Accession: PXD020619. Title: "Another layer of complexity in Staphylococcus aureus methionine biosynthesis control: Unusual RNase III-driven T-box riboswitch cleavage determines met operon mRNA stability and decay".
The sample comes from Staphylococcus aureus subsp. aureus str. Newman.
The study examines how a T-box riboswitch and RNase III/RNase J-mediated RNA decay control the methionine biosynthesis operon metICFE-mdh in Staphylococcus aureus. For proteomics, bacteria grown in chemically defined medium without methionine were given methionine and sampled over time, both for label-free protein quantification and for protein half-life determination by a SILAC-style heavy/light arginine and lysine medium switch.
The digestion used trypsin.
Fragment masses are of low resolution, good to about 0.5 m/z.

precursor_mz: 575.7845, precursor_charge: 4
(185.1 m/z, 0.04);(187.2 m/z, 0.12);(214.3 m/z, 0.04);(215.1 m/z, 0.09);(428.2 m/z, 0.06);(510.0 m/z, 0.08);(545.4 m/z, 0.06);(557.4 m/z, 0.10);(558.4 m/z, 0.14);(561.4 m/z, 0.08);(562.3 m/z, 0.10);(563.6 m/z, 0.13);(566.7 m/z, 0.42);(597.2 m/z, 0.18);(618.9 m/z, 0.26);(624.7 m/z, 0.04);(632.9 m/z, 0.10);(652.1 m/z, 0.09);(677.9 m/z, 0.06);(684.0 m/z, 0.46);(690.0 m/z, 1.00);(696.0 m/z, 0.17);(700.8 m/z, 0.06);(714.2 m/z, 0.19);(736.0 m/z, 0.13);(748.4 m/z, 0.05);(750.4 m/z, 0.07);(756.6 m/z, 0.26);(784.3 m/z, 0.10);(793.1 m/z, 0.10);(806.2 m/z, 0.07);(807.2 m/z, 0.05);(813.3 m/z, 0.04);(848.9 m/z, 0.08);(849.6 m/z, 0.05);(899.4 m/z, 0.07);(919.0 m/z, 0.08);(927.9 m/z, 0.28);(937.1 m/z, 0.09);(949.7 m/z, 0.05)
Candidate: TINVGTEGTYAPFSFHDK[Label:13C(6)15N(2)]DGK[Label:13C(6)15N(2)] [probable]
Modifications: a heavy SILAC label on K18 and a heavy SILAC label on K21
Elemental formula: C90[13C]12H150N22[15N]4O34
Error: -0.1 ppm
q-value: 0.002
Protein: Amino acid ABC transporter, amino acid-binding protein (NWMN_2313, A0A0H3KAB2)
Location: 34-54
Protein's organism: Staphylococcus aureus
Neutral mass: 2299.109 Da
Fragment annotation: a2 (187.2), b2 (215.1), b4 (428.2), b10-H2O(2+) (510.0), b11-H2O(2+) (545.4), a6 (558.4), y5-NH3 (561.4), y10(2+) (597.2), y11(2+) (632.9), y12(2+) (714.2), b15-H2O(2+) or y14-H2O(2+) (784.3), y15-H2O(2+) (848.9), y16-H2O(2+) (899.4), y17-H2O(2+) (927.9), y17(2+) (937.1)